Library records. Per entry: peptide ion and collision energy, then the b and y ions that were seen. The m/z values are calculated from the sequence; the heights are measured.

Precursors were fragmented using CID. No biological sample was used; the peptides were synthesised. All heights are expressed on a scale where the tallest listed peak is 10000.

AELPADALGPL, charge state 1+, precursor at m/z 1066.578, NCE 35
470.297 [300] = y5
585.324 [400] = y6
597.288 [800] = b6
668.325 [2200] = b7
753.414 [6201] = y8
781.409 [8701] = b8
838.430 [10000] = b9
935.483 [3201] = b10
995.541 [200] = y10

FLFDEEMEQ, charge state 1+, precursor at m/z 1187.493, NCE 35
407.159 [200] = y3
408.228 [200] = b3
523.255 [400] = b4
536.202 [300] = y4
652.298 [800] = b5
665.245 [100] = y5
780.272 [200] = y6
781.340 [1600] = b6
912.381 [2300] = b7
927.340 [1000] = y7
1040.424 [500] = y8
1041.423 [10000] = b8

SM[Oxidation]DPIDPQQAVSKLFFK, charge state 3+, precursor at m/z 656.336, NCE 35
235.075 [500] = b2
350.102 [900] = b3
441.250 [200] = y3
560.238 [100] = b5
646.872 [2100] = y11²⁺
675.265 [400] = b6
704.385 [300] = y12²⁺
760.927 [300] = y13²⁺
809.454 [8701] = y14²⁺
866.967 [10000] = y15²⁺
868.529 [2900] = y7
1292.736 [100] = y11

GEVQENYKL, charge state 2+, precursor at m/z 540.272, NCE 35
187.071 [2300] = b2
260.197 [5200] = y2
286.140 [3201] = b3
397.706 [800] = y6²⁺
414.198 [2200] = b4
423.260 [1899] = y3
447.240 [10000] = y7²⁺
474.725 [8398] = b8²⁺
511.761 [2000] = y8²⁺
543.241 [200] = b5
657.284 [2000] = b6
666.346 [4900] = y5
794.404 [7798] = y6
820.347 [6899] = b7
893.473 [4399] = y7
948.442 [5801] = b8

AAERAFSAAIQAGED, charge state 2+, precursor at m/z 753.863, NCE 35
263.087 [200] = y2
320.109 [600] = y3
391.146 [1801] = y4
428.225 [300] = b4
438.222 [100] = b9²⁺
494.764 [300] = b10²⁺
499.262 [700] = b5
519.205 [5098] = y5
558.793 [1000] = b11²⁺
594.312 [2000] = b12²⁺
622.823 [1100] = b13²⁺
632.289 [2900] = y6
646.331 [2500] = b6
682.826 [300] = y13²⁺
687.344 [5200] = b14²⁺
703.326 [2200] = y7
718.344 [100] = y14²⁺
733.363 [1000] = b7
774.363 [700] = y8
804.400 [3401] = b8
861.395 [1801] = y9
875.437 [4399] = b9
988.521 [10000] = b10
1008.463 [400] = y10
1079.500 [200] = y11
1116.580 [5601] = b11
1187.617 [2500] = b12
1244.638 [800] = b13

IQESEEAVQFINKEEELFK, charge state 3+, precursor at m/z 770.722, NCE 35
242.150 [300] = b2
371.193 [100] = b3
648.845 [100] = y10²⁺
712.875 [100] = y11²⁺
762.409 [200] = y12²⁺
797.927 [400] = y13²⁺
862.449 [300] = y14²⁺
926.970 [500] = y15²⁺
970.486 [2100] = y16²⁺
1035.007 [10000] = y17²⁺
1036.531 [2400] = y8
1099.037 [700] = y18²⁺

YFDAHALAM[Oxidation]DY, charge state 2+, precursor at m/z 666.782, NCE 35
297.108 [1500] = y2
311.139 [600] = b2
426.166 [600] = b3
444.144 [1600] = y3
445.214 [300] = b8²⁺
497.203 [300] = b4
515.181 [2100] = y4
518.732 [800] = b9²⁺
576.245 [10000] = b10²⁺
585.250 [400] = y10²⁺
628.265 [400] = y5
634.262 [2200] = b5
699.302 [300] = y6
705.299 [700] = b6
818.383 [4099] = b7
836.361 [300] = y7
889.420 [2900] = b8
907.398 [400] = y8
1022.425 [1801] = y9
1036.456 [2800] = b9
1151.483 [800] = b10
1169.493 [200] = y10

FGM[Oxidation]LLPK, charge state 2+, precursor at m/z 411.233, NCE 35
147.113 [800] = y1
205.097 [1400] = b2
244.166 [10000] = y2
309.188 [700] = y5²⁺
337.699 [200] = y6²⁺
352.133 [1500] = b3
357.250 [2000] = y3
465.217 [1500] = b4
470.334 [2100] = y4
578.301 [5298] = b5
617.369 [2900] = y5
674.391 [3999] = y6
675.353 [1801] = b6

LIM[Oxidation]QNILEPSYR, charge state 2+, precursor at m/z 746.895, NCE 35
338.182 [100] = y2
374.211 [300] = b3
425.214 [100] = y3
439.243 [100] = y7²⁺
502.269 [300] = b4
522.267 [10000] = y4
616.312 [800] = b5
633.811 [2400] = y10²⁺
651.310 [2900] = y5
690.353 [300] = y11²⁺
729.396 [2600] = b6
764.394 [3101] = y6
842.480 [1500] = b7
877.478 [700] = y7
971.523 [4700] = b8
991.521 [700] = y8
1119.579 [500] = y9
1266.615 [200] = y10
1318.671 [200] = b11

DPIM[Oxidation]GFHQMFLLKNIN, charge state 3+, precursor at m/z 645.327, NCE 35
213.087 [300] = b2
244.645 [500] = y4²⁺
246.145 [400] = y2
326.171 [1000] = b3
357.729 [500] = y6²⁺
360.188 [300] = y3
407.681 [300] = b7²⁺
431.263 [400] = y7²⁺
471.711 [3501] = b8²⁺
473.206 [1500] = b4
488.283 [2800] = y4
496.784 [200] = y8²⁺
530.228 [400] = b5
537.231 [3301] = b9²⁺
560.813 [500] = y9²⁺
601.367 [7798] = y5
610.765 [3701] = b10²⁺
629.342 [1400] = y10²⁺
667.307 [6299] = b11²⁺
677.296 [800] = b6
702.876 [600] = y11²⁺
714.451 [4800] = y6
723.849 [2100] = b12²⁺
731.387 [3899] = y12²⁺
787.897 [700] = b13²⁺
804.905 [7798] = y13²⁺
814.355 [1300] = b7
844.918 [2100] = b14²⁺
861.519 [6499] = y7
901.460 [10000] = b15²⁺
942.414 [400] = b8
992.560 [900] = y8
1073.454 [1100] = b9
1220.523 [500] = b10
1333.607 [400] = b11
1446.691 [500] = b12

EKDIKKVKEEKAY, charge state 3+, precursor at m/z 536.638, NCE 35
421.261 [2856] = b7²⁺
486.256 [1428] = b4
497.782 [4285] = y8²⁺
510.256 [1428] = y4
561.830 [5713] = y9²⁺
618.372 [1428] = y10²⁺
739.932 [10000] = y12²⁺
767.393 [2856] = y6

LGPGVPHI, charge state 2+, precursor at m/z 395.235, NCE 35
171.113 [200] = b2
310.182 [10000] = y6²⁺
338.692 [400] = y7²⁺
366.214 [1000] = y3
424.255 [900] = b5
522.303 [200] = y5
619.356 [500] = y6
658.367 [200] = b7
676.378 [300] = y7

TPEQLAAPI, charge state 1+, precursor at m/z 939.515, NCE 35
456.209 [208] = b4
569.293 [729] = b5
612.372 [208] = y6
640.330 [1771] = b6
711.367 [10000] = b7
808.420 [312] = b8

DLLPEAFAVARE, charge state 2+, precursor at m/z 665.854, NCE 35
229.118 [1400] = b2
304.162 [500] = y2
342.202 [2000] = b3
375.199 [1000] = y3
474.267 [600] = y4
495.256 [10000] = y9²⁺
545.304 [1000] = y5
551.798 [1700] = y10²⁺
568.298 [200] = b5
592.327 [5801] = b11²⁺
608.340 [700] = y11²⁺
639.335 [800] = b6
692.373 [700] = y6
763.410 [500] = y7
786.403 [700] = b7
857.440 [600] = b8
892.452 [200] = y8
956.509 [1000] = b9
989.505 [10000] = y9
1027.546 [700] = b10
1102.589 [400] = y10
1183.647 [400] = b11